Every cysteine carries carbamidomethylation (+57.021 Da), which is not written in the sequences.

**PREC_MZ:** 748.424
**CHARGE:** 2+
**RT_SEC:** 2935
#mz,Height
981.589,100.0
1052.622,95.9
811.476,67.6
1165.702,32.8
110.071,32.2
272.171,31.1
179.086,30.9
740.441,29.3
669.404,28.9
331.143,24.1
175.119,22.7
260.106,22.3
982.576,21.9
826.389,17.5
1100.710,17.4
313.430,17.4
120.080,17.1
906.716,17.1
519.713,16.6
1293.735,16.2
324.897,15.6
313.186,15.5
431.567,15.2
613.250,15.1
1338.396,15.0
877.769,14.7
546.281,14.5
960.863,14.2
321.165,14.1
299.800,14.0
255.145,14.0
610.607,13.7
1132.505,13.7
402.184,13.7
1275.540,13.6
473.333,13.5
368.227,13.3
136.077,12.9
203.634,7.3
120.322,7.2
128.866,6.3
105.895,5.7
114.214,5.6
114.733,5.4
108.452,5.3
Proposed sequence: MAGALAGLAAGLQVPR
Reliability: confident, 99%
Lower-ranked matches: none
Modifications: none
Chemical formula: C65H114N20O18S
Calculated mass: 1494.8341 Da
Observed mass: 1494.833 Da
Fragment ions: 981.589 y10; 1052.622 y11; 811.476 y8; 1165.702 y12; 272.171 y2; 740.441 y7; 669.404 y6; 331.143 b4; 175.119 y1; 260.106 b3; 313.186 int. AGAL; 255.145 y2-NH3

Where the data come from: Recorded for this sample: run type: standard. Fragmentation was done with HCD. Material: synthetic peptides.